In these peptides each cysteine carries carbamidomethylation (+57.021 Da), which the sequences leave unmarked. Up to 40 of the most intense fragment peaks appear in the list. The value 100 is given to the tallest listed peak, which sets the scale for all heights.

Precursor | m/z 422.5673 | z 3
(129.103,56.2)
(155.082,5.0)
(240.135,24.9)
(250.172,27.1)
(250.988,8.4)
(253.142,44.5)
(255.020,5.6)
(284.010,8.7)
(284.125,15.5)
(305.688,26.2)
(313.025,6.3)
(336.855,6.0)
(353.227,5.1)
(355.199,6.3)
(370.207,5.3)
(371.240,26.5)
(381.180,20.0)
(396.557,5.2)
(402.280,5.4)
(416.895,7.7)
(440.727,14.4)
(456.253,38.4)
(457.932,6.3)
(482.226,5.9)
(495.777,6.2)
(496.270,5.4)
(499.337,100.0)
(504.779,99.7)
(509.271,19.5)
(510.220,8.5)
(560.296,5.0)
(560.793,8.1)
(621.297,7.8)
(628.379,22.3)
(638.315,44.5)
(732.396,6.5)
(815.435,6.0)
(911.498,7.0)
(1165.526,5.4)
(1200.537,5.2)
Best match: KEPPGEEPVRK (confidence 0.99)
Modifications: none | Molecular formula: C55H92N16O18 | Calculated monoisotopic mass: 1264.6776 Da | Intensity explained: 76% | Bond coverage: 7 of 10 | Source protein: Spindlin interactor and repressor of chromatin-binding protein (SPINDOC, Q9BUA3) | Organism: Homo sapiens | Precursor neutral mass: 1264.680 Da | Order taken from the database: K1-E2, P4-G5, V9-R10
Matched peaks: {"y3": 402.280, "y4": 499.337, "y4 2+": 250.172, "y5": 628.379, "y8": 911.498, "y8 2+": 456.253, "y9 2+": 504.779, "y9 3+": 336.855, "b3": 355.199, "b5": 509.271, "b6": 638.315, "b10 2+": 560.296, "y1-H2O": 129.103, "y5-H2O 2+": 305.688, "y6-H2O 2+": 370.207, "y9-H2O 2+": 495.777, "y9-NH3 2+": 496.270, "b2-H2O": 240.135, "precursor-NH3 3+": 416.895, "internal PG": 155.082, "internal PGE": 284.125, "internal EPPG": 381.180, "internal PPGEE": 510.220}

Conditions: Sampled organism(s): Homo sapiens. Fragmentation | HCD.